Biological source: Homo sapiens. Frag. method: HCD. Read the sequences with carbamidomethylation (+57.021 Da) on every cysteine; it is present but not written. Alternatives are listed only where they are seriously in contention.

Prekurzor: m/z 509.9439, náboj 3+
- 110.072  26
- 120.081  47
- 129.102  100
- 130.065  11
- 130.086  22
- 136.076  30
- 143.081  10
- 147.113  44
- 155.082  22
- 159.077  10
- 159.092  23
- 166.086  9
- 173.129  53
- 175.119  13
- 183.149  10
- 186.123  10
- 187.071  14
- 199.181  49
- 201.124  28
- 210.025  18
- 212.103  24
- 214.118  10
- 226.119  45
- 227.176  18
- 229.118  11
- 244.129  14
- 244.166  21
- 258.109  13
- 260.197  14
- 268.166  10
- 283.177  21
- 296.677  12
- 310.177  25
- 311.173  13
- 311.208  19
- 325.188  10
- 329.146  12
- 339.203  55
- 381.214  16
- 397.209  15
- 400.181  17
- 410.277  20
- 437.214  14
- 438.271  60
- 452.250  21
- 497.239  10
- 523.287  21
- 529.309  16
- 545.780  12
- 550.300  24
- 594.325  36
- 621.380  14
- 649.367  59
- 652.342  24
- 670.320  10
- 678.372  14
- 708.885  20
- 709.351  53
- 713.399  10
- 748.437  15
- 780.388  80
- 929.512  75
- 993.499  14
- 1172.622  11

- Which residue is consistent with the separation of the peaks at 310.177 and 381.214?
  A residue mass of 71.037, that of alanine (A), matches the observed gap of 71.037.

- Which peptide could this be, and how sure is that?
  1) PGALVPGGVADAAAAYK	99%

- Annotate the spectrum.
  129.102 y1-H2O | 130.086 y1-NH3 | 136.076 immonium Y | 143.081 int(AA) | 147.113 y1 | 155.082 b2 | 159.077 int(AD-CO) | 187.071 int(AD) | 212.103 int(PGG) | 214.118 int(GGV) | 226.119 b3 | 258.109 int(ADA) | 310.177 y2 | 311.173 int(VPGG) | 311.208 a4 | 329.146 int(ADAA) | 339.203 b4 | 381.214 y3 | 410.277 a5 | 438.271 b5 | 452.250 y4 | 497.239 int(PGGVAD) | 523.287 y5 | 545.780 y12^2 | 594.325 y6 | 649.367 b8 | 678.372 y15-H2O^2 | 709.351 y7 | 748.437 b9 | 780.388 y8 | 993.499 y11

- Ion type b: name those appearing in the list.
  b2, b3, b4, b5, b8 and b9.